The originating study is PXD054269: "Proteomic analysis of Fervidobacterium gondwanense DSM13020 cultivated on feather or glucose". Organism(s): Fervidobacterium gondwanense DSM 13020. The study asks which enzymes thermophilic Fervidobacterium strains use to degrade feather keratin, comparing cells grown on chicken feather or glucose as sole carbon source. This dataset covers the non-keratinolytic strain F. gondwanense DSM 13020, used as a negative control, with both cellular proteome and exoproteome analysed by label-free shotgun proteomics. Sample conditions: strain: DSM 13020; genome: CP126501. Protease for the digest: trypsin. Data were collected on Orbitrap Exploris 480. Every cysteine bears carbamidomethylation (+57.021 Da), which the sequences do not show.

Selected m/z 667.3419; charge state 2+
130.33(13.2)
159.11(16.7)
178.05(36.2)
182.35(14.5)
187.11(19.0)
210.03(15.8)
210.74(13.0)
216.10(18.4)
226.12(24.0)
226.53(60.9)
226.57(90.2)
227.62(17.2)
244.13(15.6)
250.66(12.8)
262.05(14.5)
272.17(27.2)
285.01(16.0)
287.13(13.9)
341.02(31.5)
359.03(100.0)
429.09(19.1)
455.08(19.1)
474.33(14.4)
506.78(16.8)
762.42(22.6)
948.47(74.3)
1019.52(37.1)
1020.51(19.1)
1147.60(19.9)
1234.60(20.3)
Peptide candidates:
1) VSGAAGETFEIPR (very strong)
Modifications: none
Calculated monoisotopic mass: 1332.6674 Da
Mass error: +1.4 ppm
Matched intensity: 35%
Cleavages seen: 7 of 12
Protein match: Beta-glucosidase (SAMN02745226_01994, A0A1M7THI1)
Residues: 38-50
Taxon: Fervidobacterium gondwanense
Precursor neutral mass: 1332.669 Da
Order not shown by the fragments: G6-E7, T8-I11, P12-R13
Peak annotations:
  272.17 y2
  762.42 y6
  948.47 y8
  1019.52 y9
  1234.60 y12
  187.11 b2
  244.13 b3
  226.12 b3-H2O
  159.11 a2
  216.10 internal-SGA
  287.13 internal-SGAA